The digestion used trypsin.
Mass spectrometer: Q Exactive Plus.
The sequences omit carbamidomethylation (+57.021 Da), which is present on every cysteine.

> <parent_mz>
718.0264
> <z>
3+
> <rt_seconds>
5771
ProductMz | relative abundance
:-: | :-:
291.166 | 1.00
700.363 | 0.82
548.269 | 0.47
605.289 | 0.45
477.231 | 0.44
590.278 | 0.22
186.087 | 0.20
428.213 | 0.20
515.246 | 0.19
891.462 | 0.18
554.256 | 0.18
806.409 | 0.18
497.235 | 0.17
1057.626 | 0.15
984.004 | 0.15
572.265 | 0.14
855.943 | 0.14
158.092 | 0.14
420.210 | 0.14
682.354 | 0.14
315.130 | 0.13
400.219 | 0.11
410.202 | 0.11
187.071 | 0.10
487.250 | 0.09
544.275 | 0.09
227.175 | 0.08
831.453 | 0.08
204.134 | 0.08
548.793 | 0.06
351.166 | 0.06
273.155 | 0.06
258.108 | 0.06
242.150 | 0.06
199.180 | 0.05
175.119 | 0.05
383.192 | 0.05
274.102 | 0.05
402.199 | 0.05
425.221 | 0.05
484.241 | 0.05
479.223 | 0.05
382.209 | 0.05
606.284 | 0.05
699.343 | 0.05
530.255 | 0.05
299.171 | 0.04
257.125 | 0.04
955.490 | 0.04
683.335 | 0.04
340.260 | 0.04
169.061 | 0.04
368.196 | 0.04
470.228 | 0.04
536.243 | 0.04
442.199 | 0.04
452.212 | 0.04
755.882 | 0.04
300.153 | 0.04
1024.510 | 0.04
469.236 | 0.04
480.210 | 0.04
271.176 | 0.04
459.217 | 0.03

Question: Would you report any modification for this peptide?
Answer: The answer is no.

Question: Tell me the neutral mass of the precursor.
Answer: 2151.057 Da; that is (m/z − 1.00728) times 3.

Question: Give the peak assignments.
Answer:
- y1 +R, 175.119
- y4 +EYS, 554.256
- y11^2, 699.343
- y12^2 +I, 755.882
- y13^2 +T, 806.409
- y14^2 +V, 855.943
- y15^2 +A, 891.462
- y16^2 +Q, 955.490
- y17^2 +G, 984.004
- b2 +NA, 186.087
- b5 +GQA, 442.199
- y4-18, 536.243
- y9-18^2, 605.289
- b2-17, 169.061
- a2, 158.092
- int(AGQ), 257.125
- int(QAV), 299.171
- int(QAVT), 400.219

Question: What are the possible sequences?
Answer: NAGQAVTIVAQYRPEEYSR, highly likely

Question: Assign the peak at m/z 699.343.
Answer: It is y11^2 at m/z 699.343: the last 11 residues (VAQYRPEEYSR), charge 2+.

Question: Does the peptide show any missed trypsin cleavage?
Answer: There are none.